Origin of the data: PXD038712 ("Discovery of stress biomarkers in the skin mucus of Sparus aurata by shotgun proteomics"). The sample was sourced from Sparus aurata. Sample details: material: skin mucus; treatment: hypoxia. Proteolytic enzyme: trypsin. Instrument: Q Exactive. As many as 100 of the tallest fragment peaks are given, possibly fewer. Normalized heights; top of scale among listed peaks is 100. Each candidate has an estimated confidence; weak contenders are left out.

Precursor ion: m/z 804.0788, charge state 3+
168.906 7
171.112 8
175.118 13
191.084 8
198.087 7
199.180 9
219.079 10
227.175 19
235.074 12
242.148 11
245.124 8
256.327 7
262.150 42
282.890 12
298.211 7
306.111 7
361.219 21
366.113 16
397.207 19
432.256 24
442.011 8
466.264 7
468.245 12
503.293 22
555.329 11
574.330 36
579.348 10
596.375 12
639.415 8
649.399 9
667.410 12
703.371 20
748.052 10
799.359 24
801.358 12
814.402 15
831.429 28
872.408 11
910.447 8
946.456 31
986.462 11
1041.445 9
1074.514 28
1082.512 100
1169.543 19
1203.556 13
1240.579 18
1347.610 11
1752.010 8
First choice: LLAQGLAPGLEGSEQDQEAAAVSR
Confidence: 99%
Other contenders: n/a
Calculated mass: 2409.2136 Da | Precursor mass error: +0.4 ppm | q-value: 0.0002 | Observed mass: 2409.215 Da | Order not shown by the fragments: Q4-L6, P8-E11, G12-S13
Ion assignments:
m/z 171.112: internal GL
m/z 175.118: y1
m/z 199.180: a2
m/z 227.175: b2
m/z 242.148: internal GLA
m/z 245.124: y2-NH3
m/z 262.150: y2
m/z 298.211: b3
m/z 361.219: y3
m/z 397.207: internal PGLE
m/z 432.256: y4
m/z 466.264: b5-NH3
m/z 503.293: y5
m/z 574.330: y6
m/z 579.348: b6-NH3
m/z 596.375: b6
m/z 639.415: a7
m/z 649.399: b7-H2O
m/z 667.410: b7
m/z 703.371: y7
m/z 814.402: y8-NH3
m/z 831.429: y8
m/z 872.408: y17 2+
m/z 946.456: y9
m/z 1074.514: y10
m/z 1203.556: y11
m/z 1347.610: y13
Another precursor seems to contribute: M(+15.99)SMASPSVGSMFMAR (2+, m/z 803.35): b2 235.074, b3 366.113, y7 799.359, y10 1082.512, y11 1169.543, y12 1240.579